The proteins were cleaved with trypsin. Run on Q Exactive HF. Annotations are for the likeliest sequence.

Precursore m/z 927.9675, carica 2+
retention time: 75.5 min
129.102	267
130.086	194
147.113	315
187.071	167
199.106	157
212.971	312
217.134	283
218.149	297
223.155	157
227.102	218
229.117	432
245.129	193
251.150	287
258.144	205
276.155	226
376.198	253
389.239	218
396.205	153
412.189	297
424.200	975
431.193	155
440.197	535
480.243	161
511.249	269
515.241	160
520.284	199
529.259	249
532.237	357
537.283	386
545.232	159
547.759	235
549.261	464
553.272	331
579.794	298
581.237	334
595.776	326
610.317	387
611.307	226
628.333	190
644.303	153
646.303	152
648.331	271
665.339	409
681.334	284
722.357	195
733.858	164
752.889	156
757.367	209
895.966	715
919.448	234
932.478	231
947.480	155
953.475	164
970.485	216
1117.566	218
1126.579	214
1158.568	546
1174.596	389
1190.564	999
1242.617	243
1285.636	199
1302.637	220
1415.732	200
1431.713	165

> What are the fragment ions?
129.102	y1-H2O
130.086	y1-NH3
147.113	y1
258.144	y2-H2O
276.155	y2
376.198	b3-CH4SO
389.239	y3
440.197	b3
520.284	y4
547.759	b9^2
553.272	b4
648.331	y5
681.334	b5
733.858	b12^2
895.966	parent-CH4SO^2
919.448	parent-NH3^2
1117.566	y9
1174.596	y10
1190.564	b10-NH3
1285.636	y11-NH3
1302.637	y11
1415.732	y12

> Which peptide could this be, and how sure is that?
{"[Acetyl]-M[Oxidation]LHLQGPQMLQMLEK": 0.99}

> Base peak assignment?
That's b10-NH3 at m/z 1190.564, in other words the first 10 residues (MLHLQGPQML), charge 1+ after loss of ammonia.

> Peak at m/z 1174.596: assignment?
The annotation at m/z 1174.596 is y10, which stands for the last 10 residues (GPQMLQMLEK), charge 1+.